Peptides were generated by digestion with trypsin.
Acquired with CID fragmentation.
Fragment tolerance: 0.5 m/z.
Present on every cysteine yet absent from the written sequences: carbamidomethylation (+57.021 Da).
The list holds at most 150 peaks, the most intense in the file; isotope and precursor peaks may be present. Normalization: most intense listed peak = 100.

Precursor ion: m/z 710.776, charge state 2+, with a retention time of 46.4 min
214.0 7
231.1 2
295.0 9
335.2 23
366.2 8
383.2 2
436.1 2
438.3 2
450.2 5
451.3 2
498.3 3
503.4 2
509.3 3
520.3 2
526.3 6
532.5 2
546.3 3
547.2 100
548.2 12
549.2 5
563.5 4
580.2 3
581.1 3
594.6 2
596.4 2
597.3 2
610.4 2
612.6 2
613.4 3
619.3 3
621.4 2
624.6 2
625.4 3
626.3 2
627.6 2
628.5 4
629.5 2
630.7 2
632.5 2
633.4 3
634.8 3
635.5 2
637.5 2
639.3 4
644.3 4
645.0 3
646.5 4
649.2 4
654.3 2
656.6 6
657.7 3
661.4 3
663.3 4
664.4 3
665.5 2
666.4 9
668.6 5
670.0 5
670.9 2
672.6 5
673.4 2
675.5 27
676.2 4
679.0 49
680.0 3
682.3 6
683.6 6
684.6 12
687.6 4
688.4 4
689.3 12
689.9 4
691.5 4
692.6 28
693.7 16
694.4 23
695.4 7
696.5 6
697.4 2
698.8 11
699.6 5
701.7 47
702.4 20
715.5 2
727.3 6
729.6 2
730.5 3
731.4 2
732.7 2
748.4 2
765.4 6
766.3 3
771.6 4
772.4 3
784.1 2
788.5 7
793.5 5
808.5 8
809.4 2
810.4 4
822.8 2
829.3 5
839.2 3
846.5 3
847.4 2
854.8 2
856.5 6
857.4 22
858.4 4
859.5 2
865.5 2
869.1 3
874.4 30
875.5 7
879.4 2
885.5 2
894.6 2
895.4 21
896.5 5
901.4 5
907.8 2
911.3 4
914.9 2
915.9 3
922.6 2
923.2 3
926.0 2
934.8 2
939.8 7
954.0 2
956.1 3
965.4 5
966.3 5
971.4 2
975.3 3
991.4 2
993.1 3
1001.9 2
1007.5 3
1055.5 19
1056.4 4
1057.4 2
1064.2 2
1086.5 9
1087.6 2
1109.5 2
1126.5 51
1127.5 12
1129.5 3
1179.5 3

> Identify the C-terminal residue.
Arginine (R)

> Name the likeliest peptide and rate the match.
FM[Oxidation]ACSNFPDCR, probability 0.99

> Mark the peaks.
b2 (295.0); y2 (335.2); b3 (366.2); y3 (450.2); y3 iso1 (451.3); b4 (526.3); y4 (547.2); y4 iso1 (548.2); y5 (694.4); y5 iso1 (695.4); prec-18^2+ (701.7); b6 (727.3); y6 (808.5); y6 iso1 (809.4); b7-18 (856.5); b7-17 (857.4); b7-17 iso1 (858.4); b7 (874.4); b7 iso1 (875.5); y7 (895.4); y7 iso1 (896.5); b8 (971.4); y8 (1055.5); y8 iso1 (1056.4); b9 (1086.5); b9 iso1 (1087.6); y9 (1126.5); y9 iso1 (1127.5)

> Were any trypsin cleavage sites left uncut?
The peptide contains none.

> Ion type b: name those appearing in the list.
b2, b3, b4, b6, b7, b8 and b9.